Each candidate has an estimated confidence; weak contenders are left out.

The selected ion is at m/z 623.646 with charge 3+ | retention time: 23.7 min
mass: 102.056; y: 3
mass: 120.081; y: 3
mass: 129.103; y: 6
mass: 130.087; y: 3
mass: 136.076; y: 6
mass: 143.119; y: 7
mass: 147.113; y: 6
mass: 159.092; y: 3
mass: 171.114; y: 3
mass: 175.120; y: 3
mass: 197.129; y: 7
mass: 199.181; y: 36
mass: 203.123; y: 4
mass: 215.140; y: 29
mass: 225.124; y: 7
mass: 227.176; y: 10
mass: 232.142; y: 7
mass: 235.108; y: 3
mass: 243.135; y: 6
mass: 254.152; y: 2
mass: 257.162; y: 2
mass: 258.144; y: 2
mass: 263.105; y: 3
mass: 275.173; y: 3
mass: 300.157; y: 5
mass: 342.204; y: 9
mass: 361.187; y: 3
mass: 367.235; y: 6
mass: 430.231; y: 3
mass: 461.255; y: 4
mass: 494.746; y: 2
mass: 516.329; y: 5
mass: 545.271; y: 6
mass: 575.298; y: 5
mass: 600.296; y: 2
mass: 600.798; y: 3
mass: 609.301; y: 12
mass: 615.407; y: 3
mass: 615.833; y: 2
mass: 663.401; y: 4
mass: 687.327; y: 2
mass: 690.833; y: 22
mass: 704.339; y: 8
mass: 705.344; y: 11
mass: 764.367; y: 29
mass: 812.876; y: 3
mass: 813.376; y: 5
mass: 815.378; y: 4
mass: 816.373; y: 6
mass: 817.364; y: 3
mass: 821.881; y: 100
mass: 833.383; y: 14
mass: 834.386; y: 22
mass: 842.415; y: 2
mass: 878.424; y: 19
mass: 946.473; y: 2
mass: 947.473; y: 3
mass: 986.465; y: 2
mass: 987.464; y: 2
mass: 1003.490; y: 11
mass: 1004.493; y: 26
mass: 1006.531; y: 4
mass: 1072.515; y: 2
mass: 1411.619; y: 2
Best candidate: IIDFYQTEAAAREEGR, probability 0.99
Calculated monoisotopic mass: 1867.9064 Da | Explained intensity: 54% | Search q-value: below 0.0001 | Source protein: Anti-sigma F factor antagonist (DEACI_2548, A0A8S0WPQ1) | Position in protein: 113-128 | Taxon: Acididesulfobacillus acetoxydans | Measured neutral mass: 1867.916 Da | Order taken from the database: E8-E13
Peaks accounted for: 821.88 y14++, 199.18 a2, 764.37 y13++, 690.83 y12++, 878.42 y15++, 609.30 y11++, 227.18 b2, 342.20 b3, 232.14 y2, 545.27 y10++, 136.08 imm. Y, 813.38 y14-NH3++, 102.06 imm. E, 600.80 y11-H2O++ 13C, 812.88 y14-H2O++, 361.19 y3, 263.11 DF internal, 175.12 y1, 120.08 imm. F, 235.11 DF-CO internal, 1072.52 y10-NH3, 600.30 y11-H2O++, 842.42 y8-NH3, 494.75 y9++
Apparently also in the isolation window: ELGLEENWQK, 2+, precursor 623.31. Ions: 147.11 y1, 243.14 b2, 275.17 y2, 300.16 b3, 461.26 y3, 575.30 y4, 704.34 y5, 833.38 y6, 946.47 y7, 1003.49 y8

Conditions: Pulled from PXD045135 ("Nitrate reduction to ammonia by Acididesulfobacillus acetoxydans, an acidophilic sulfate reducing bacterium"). The biological source of the sample is Acididesulfobacillus acetoxydans. The sample: strain: DSM 29876; material: cells; medium: anoxic basal medium with glycerol and yeast extract; time: mid-exponential phase; treatment: sulfate as electron acceptor (20 mM sulfate). Digestion protease: trypsin. Fragmentation was carried out by HCD, with Orbitrap Exploris 480 as the instrument.